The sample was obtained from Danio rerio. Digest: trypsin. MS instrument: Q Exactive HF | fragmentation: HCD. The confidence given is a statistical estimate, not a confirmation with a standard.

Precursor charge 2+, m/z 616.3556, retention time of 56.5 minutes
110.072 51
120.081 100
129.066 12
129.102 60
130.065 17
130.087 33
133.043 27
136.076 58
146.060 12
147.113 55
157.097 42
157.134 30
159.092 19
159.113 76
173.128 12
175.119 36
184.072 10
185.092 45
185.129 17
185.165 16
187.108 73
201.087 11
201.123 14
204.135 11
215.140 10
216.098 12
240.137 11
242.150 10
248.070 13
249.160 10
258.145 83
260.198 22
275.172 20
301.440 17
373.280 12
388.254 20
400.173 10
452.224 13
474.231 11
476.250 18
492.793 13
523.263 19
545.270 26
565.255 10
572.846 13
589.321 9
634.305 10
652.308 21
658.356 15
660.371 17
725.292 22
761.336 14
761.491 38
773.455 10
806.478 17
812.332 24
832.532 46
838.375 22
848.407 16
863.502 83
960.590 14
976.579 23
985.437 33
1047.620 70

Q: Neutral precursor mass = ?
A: From (m/z − 1.00728) × 2 we get 1230.697 Da.

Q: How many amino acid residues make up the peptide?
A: 12 residues in total.

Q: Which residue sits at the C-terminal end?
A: K (lysine).

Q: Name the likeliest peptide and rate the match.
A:
- SPSQAGAFILIK [firm]

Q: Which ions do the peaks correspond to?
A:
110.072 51 unassigned
120.081 100 F immonium
129.066 12 unassigned
129.102 60 y(1)-H2O+
130.065 17 unassigned
130.087 33 y(1)-NH3+
133.043 27 unassigned
136.076 58 unassigned
146.060 12 unassigned
147.113 55 y(1)+
157.097 42 a(2)+
157.134 30 unassigned
159.092 19 unassigned
159.113 76 unassigned
173.128 12 unassigned
175.119 36 unassigned
184.072 10 unassigned
185.092 45 b(2)+
185.129 17 unassigned
185.165 16 unassigned
187.108 73 unassigned
201.087 11 unassigned
201.123 14 unassigned
204.135 11 unassigned
215.140 10 unassigned
216.098 12 unassigned
240.137 11 unassigned
242.150 10 unassigned
248.070 13 unassigned
249.160 10 unassigned
258.145 83 unassigned
260.198 22 y(2)+
275.172 20 unassigned
301.440 17 unassigned
373.280 12 y(3)+
388.254 20 unassigned
400.173 10 unassigned
452.224 13 unassigned
474.231 11 unassigned
476.250 18 unassigned
492.793 13 unassigned
523.263 19 unassigned
545.270 26 unassigned
565.255 10 unassigned
572.846 13 y(11)++
589.321 9 unassigned
634.305 10 unassigned
652.308 21 unassigned
658.356 15 unassigned
660.371 17 unassigned
725.292 22 unassigned
761.336 14 unassigned
761.491 38 y(7)+
773.455 10 unassigned
806.478 17 unassigned
812.332 24 unassigned
832.532 46 y(8)+
838.375 22 unassigned
848.407 16 unassigned
863.502 83 unassigned
960.590 14 y(9)+
976.579 23 unassigned
985.437 33 unassigned
1047.620 70 y(10)+

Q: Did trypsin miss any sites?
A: It has none.

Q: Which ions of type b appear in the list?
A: b2.

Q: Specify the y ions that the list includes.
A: y1, y2, y3, y7, y8, y9, y10 and y11.

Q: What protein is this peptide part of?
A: Stress-70 protein, mitochondrial (hspa9, Q5XJ12), residues 165 to 176.